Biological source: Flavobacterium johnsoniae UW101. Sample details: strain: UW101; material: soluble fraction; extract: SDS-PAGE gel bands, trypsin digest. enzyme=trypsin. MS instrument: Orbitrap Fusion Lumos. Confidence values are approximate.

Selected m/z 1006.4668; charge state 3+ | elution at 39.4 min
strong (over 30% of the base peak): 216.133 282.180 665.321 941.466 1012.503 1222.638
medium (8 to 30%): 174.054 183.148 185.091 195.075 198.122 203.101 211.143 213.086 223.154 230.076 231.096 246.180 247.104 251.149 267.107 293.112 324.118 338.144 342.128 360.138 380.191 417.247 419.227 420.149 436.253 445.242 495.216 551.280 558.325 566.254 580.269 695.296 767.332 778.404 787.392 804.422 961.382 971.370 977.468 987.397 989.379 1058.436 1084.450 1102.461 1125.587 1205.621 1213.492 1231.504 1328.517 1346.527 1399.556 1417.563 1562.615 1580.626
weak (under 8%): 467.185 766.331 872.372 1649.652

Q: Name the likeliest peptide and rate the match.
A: ETEYEAEHIEDAYSKPLAYINDW(kyn)VK
ID confidence: fairly confident
Not ruled out: none in contention

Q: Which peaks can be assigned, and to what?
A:
  246.180 y2
  436.253 y3
  551.280 y4
  665.321 y5
  778.404 y6
  941.466 y7
  1012.503 y8
  1125.587 y9
  1222.638 y10
  231.096 b2
  360.138 b3
  989.379 b8
  1102.461 b9
  1231.504 b10
  1346.527 b11
  1417.563 b12
  1580.626 b13
  419.227 y3-17
  1205.621 y10-17
  213.086 b2-18
  342.128 b3-18
  971.370 b8-18
  1084.450 b9-18
  1213.492 b10-18
  1328.517 b11-18
  1399.556 b12-18
  1562.615 b13-18
  1649.652 b14-18
  203.101 a2
  961.382 a8
  183.148 internal PL-28
  198.122 internal SK-18
  211.143 internal PL
  216.133 internal SK
  223.154 internal HI-28
  230.076 internal ND
  251.149 internal HI
  267.107 internal EH
  282.180 internal PLA
  293.112 internal EY
  338.144 internal AEH
  380.191 internal EHI
  420.149 internal NDW(kyn)
  445.242 internal PLAY
  467.185 internal EAEH
  495.216 internal HIED
  558.325 internal PLAYI

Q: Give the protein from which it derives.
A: Beta-lactamase domain protein (Fjoh_4881, A5FA92), residues 386 to 410.

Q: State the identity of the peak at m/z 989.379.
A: The peak at m/z 989.379 comes from b8, that is, the first 8 residues (ETEYEAEH), charge 1+.

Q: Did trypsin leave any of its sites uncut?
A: The peptide contains none.

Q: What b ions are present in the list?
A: b2, b3, b8, b9, b10, b11, b12 and b13.